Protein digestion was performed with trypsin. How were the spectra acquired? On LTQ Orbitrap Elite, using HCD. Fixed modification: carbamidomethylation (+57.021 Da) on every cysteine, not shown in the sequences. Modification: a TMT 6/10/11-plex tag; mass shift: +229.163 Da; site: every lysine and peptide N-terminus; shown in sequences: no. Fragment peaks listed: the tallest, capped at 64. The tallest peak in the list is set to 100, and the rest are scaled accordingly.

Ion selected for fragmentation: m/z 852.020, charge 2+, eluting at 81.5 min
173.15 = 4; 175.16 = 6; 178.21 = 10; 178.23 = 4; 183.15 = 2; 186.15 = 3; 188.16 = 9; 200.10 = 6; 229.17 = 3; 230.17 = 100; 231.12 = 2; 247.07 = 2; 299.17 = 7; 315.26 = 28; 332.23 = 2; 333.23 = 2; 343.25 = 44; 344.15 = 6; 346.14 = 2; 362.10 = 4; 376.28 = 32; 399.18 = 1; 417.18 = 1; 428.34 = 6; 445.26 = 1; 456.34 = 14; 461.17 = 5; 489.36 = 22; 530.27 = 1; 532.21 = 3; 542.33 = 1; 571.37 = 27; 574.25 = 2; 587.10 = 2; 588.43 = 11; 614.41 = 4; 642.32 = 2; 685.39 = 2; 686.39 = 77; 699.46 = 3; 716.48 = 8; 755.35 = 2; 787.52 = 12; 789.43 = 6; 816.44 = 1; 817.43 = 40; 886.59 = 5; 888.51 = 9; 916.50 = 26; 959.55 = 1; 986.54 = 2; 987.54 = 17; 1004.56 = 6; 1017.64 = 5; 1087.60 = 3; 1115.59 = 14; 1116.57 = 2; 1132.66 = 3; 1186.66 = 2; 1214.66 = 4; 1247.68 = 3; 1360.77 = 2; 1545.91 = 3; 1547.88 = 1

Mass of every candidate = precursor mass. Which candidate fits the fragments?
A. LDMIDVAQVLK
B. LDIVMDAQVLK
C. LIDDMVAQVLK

C, i.e. LIDDMVAQVLK. A count of matched b and y ions gives 13 for A, 13 for B and 19 for C.

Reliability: probable
Ions assigned: {"internal-AQ": 200.10, "whole tag": 230.17, "internal-MV": 231.12, "internal-DM": 247.07, "internal-VAQ": 299.17, "a1+": 315.26, "b1+": 343.25, "internal-IDD": 344.15, "internal-DMV": 346.14, "internal-DDM": 362.10, "y1+": 376.28, "internal-DMVA": 417.18, "a2+": 428.34, "b2+": 456.34, "internal-DDMV": 461.17, "y2+": 489.36, "b3+": 571.37, "y3+": 588.43, "b4+": 686.39, "y4-NH3+": 699.46, "y4+": 716.48, "y5+": 787.52, "b5+": 817.43, "y6+": 886.59, "a6+": 888.51, "b6+": 916.50, "b7+": 987.54, "y7+": 1017.64, "a8+": 1087.60, "b8+": 1115.59, "y8+": 1132.66, "a9+": 1186.66, "b9+": 1214.66, "y9+": 1247.68, "y10+": 1360.77}